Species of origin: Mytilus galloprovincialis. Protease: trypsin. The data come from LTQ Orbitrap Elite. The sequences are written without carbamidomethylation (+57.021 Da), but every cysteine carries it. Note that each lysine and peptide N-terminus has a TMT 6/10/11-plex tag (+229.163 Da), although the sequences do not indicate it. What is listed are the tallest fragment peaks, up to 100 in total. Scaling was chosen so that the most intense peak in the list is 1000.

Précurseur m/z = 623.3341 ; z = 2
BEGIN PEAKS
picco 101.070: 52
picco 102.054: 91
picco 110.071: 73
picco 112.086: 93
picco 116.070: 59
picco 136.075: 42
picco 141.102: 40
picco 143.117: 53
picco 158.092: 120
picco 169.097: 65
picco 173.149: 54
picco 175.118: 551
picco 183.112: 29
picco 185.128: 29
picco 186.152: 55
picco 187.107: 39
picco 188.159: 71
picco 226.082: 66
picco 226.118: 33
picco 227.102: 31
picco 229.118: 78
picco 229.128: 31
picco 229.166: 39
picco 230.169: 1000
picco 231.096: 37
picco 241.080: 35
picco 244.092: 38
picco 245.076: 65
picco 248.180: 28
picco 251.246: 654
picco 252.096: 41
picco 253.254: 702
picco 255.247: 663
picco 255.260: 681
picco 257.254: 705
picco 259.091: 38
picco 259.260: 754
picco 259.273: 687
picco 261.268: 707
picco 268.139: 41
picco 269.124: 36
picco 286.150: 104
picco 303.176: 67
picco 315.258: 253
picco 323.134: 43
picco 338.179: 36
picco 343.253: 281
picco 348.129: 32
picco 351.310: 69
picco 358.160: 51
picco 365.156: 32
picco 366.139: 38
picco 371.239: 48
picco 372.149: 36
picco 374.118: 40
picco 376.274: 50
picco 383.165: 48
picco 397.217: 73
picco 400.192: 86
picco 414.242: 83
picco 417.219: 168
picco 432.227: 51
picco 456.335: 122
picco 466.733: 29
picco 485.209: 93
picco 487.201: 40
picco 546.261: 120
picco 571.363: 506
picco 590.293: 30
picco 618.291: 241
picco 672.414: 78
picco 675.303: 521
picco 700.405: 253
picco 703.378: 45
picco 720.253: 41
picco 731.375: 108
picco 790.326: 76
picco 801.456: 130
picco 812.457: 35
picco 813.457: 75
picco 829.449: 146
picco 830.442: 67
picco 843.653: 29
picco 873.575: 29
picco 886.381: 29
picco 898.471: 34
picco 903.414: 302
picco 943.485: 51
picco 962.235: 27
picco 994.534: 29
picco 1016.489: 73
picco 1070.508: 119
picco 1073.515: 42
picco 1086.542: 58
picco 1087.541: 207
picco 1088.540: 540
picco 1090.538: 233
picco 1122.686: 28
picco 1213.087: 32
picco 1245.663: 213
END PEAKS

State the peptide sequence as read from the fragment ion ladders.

With m/z 623.3341 and charge 2+, the precursor has a neutral mass of 1244.654 Da.

Here is the y series, read from the C-terminus and starting from water plus a proton (19.018):
y1 175.118: +156.100 = R
y2 303.176: +128.058 = Q
y3 417.219: +114.043 = N
y4 546.261: +129.042 = E
y5 675.303: +129.042 = E
y6 790.326: +115.023 = D
y7 903.414: +113.088 = L/I
Remainder from the last y ion to MH+: 342.25 = L/I with the terminal +229.16

b series, N-terminal residue first, counted from a proton (1.007):
b1 343.253: +342.246 = L/I with the terminal +229.16
b2 456.335: +113.082 = L/I
b3 571.363: +115.028 = D
b4 700.405: +129.042 = E
b5 829.449: +129.044 = E
b6 943.485: +114.036 = N
Last b ion to MH+ minus water: 284.17 = a gap that fits Q + R (order open)

The spectrum is assigned to ILDEENQR, calculated mass 1244.656 Da. Note that the steps do not separate L from I.

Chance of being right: 99%
Annotation:
101.070  imm(Q)
102.054  imm(E)
112.086  imm(R-17)
158.092  y1-17
175.118  y1
230.169  tag ion
286.150  y2-17
303.176  y2
315.258  a1
343.253  b1
358.160  int. LDE
372.149  int. ENQ
374.118  int. DEE
400.192  y3-17
417.219  y3
456.335  b2
487.201  int. LDEE
546.261  y4
571.363  b3
672.414  a4
675.303  y5
700.405  b4
790.326  y6
801.456  a5
829.449  b5
886.381  y7-17
903.414  y7
943.485  b6
1245.663  precursor